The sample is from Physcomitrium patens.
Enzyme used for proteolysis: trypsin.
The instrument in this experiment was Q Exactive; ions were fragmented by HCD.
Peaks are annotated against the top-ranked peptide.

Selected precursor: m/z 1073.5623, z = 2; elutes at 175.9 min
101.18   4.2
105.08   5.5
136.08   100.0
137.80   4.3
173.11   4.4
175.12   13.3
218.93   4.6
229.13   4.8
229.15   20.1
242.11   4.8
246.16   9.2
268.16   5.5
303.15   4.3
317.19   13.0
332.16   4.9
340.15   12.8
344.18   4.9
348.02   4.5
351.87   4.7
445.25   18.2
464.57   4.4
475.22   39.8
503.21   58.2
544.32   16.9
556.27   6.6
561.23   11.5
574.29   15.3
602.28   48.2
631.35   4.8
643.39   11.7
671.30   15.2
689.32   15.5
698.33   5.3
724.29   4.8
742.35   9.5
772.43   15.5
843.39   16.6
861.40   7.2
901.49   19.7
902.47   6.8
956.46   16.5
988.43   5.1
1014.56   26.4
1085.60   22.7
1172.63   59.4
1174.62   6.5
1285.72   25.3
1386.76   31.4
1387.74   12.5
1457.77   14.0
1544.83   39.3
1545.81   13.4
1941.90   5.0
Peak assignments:
175.12  y1 +R
246.16  y2 +A
317.19  y3 +A
445.25  y4 +Q
544.32  y5 +V
643.39  y6 +V
772.43  y7 +E
901.49  y8 +E
1014.56  y9 +L
1085.60  y10 +A
1172.63  y11 +S
1285.72  y12 +I
1386.76  y13 +T
1457.77  y14 +A
1544.83  y15 +S
340.15  b3 +[Gln->pyro-Glu]-QLD
503.21  b4 +Y
602.28  b5 +V
689.32  b6 +S
861.40  b8 +AT
671.30  b6-H2O
742.35  b7-H2O
843.39  b8-H2O
956.46  b9-H2O
475.22  a4
574.29  a5
136.08  Imm-Y
Assignment: [Gln->pyro-Glu]-QLDYVSATISALEEVVQAAR
Match probability: 90%
Mods: cyclisation to pyroglutamate on the N-terminus
Theoretical neutral mass: 2145.0954 Da
Mass error: +6.8 ppm
Share of listed intensity explained: 80%
Bond coverage: 17 of 19
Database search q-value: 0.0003
Source protein: (S)-2-hydroxy-acid oxidase (LOC112296042, A9SRU3)
Position in protein: 261-280
Neutral mass: 2145.110 Da
Order taken from the database: Q1-D3